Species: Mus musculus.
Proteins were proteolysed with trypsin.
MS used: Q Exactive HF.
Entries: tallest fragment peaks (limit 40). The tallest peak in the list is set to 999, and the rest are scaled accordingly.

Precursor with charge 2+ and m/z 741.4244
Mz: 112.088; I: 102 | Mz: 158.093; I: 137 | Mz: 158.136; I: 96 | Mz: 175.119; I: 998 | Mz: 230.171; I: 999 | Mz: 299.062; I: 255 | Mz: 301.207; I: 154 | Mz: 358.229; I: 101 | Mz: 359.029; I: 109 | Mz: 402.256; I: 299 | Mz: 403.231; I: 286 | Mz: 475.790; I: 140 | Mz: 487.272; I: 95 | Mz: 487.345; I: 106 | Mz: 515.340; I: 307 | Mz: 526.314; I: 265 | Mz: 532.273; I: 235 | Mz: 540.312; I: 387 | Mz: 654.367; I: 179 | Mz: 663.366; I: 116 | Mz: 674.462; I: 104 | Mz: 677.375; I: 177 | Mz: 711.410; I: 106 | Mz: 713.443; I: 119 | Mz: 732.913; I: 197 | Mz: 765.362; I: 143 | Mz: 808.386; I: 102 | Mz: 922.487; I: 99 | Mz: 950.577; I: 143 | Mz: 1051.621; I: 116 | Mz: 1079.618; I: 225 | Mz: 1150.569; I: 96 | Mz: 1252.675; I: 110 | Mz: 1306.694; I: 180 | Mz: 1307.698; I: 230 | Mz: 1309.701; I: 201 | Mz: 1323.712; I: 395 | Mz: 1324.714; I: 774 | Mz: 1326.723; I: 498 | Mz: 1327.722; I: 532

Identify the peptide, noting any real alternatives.
1. [TMT6plex]-SK[TMT6plex]FEEVER - high, 99%

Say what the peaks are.
y1 (175.119), y3 (403.231), y4 (532.273), y6 (808.386), b2 (674.462), b4 (950.577), b4^2 (475.790), b5 (1079.618), b5^2 (540.312), b7^2 (654.367), y1-NH3 (158.093), a5 (1051.621), precursor-NH3^2 (732.913), imm R-NH3 (112.088), intact tag (230.171)

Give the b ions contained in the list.
b2, b4, b5 and b7.

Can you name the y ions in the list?
y1, y3, y4 and y6.

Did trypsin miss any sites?
1, on the C-terminal side of K2.